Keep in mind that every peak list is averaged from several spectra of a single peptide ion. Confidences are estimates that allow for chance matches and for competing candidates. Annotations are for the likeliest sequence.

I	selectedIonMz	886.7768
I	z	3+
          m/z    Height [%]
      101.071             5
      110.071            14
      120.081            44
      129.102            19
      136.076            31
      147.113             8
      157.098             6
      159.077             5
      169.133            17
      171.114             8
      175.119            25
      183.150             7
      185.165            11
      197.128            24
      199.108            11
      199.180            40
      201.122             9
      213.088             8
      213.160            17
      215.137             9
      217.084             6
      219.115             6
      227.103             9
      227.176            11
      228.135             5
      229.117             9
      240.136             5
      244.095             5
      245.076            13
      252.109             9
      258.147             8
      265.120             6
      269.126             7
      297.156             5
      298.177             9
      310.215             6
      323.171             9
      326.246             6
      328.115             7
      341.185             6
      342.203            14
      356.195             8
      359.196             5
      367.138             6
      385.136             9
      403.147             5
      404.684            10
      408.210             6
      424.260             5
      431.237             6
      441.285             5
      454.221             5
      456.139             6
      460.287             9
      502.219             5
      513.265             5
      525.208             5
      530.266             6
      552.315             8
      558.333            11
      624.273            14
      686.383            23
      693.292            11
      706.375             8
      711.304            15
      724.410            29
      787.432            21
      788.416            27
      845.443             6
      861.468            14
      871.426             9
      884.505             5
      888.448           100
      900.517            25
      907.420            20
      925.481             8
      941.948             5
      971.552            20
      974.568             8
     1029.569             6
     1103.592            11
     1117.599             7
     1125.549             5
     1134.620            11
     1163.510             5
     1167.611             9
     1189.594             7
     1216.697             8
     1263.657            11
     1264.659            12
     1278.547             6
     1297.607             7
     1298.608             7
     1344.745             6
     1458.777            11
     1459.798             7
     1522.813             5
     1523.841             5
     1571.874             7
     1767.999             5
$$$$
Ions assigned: 175.119 = y1, 460.287 = y4, 686.383 = y6, 787.432 = y7, 900.517 = y8, 971.552 = y9, 1134.620 = y10, 252.109 = b2, 367.138 = b3, 525.208 = b5, 624.273 = b6, 711.304 = b7, 404.684 = b8^2, 907.420 = b9, 454.221 = b9^2, 1125.549 = b11, 1117.599 = y10-17, 1458.777 = y13-18, 693.292 = b7-18, 240.136 = int TGV-18, 258.147 = int TGV, 341.185 = int GVSP, 110.071 = immonium H, 120.081 = immonium F, 136.076 = immonium Y, 1459.798 = y13-18 iso1
Hits:
1. NHDTGVSPVFAGGVE(cam)YAITPEIATR, 0.99
PTMs: carbamidomethylation on E15
Chemical formula: C117H180N32O39
Matched intensity: 33%
Backbone bonds with an ion: 15 of 24
Source protein: Outer membrane protein A (ompA, P0A910)
Position in protein: 135-159
Protein's organism: Escherichia coli
Residues whose order the peaks leave open: N1-H2, T4-G5, F10-A11, G12-E15, P20-E21, I22-T24

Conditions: Taxonomy: Escherichia coli. The data were collected using HCD fragmentation.